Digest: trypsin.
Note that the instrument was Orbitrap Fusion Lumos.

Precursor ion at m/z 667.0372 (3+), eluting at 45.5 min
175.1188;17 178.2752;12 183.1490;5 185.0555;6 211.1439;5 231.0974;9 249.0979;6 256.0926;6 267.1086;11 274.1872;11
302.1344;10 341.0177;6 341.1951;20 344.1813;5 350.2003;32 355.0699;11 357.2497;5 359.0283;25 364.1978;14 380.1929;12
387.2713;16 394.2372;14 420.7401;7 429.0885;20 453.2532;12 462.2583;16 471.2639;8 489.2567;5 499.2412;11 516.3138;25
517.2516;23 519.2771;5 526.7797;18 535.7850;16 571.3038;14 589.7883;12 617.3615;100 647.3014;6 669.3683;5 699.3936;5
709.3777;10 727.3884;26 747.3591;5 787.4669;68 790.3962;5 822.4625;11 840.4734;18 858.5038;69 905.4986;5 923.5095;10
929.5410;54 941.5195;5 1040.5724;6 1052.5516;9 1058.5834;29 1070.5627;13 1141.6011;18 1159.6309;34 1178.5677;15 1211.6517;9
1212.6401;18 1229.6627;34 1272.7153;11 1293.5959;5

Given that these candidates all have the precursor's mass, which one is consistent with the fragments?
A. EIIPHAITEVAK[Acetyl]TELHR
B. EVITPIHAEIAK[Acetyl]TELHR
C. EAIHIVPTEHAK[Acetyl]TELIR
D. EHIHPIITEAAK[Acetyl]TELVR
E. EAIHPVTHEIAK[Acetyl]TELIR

D, i.e. EHIHPIITEAAK[Acetyl]TELVR. Matched b and y ions by option: 2 for A, 1 for B, 1 for C, 26 for D and 1 for E.

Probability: 90%
Ions assigned: [(175.1188, "y_1"), (274.1872, "y_2"), (387.2713, "y_3"), (516.3138, "y_4"), (617.3615, "y_5"), (787.4669, "y_6"), (394.2372, "y_6²⁺"), (858.5038, "y_7"), (929.5410, "y_8"), (1058.5834, "y_9"), (1159.6309, "y_10"), (1272.7153, "y_11"), (267.1086, "b_2"), (380.1929, "b_3"), (517.2516, "b_4"), (727.3884, "b_6"), (364.1978, "b_6²⁺"), (840.4734, "b_7"), (420.7401, "b_7²⁺"), (941.5195, "b_8"), (471.2639, "b_8²⁺"), (1070.5627, "b_9"), (535.7850, "b_9²⁺"), (1141.6011, "b_10"), (571.3038, "b_10²⁺"), (1212.6401, "b_11"), (1040.5724, "y_9-H2O"), (249.0979, "b_2-H2O"), (499.2412, "b_4-H2O"), (709.3777, "b_6-H2O"), (822.4625, "b_7-H2O"), (923.5095, "b_8-H2O"), (462.2583, "b_8-H2O²⁺"), (1052.5516, "b_9-H2O"), (526.7797, "b_9-H2O²⁺"), (489.2567, "a_4"), (699.3936, "a_6"), (183.1490, "int(PI-CO)"), (211.1439, "int(PI)"), (231.0974, "int(TE)"), (302.1344, "int(TEA)"), (344.1813, "int(ITE)")]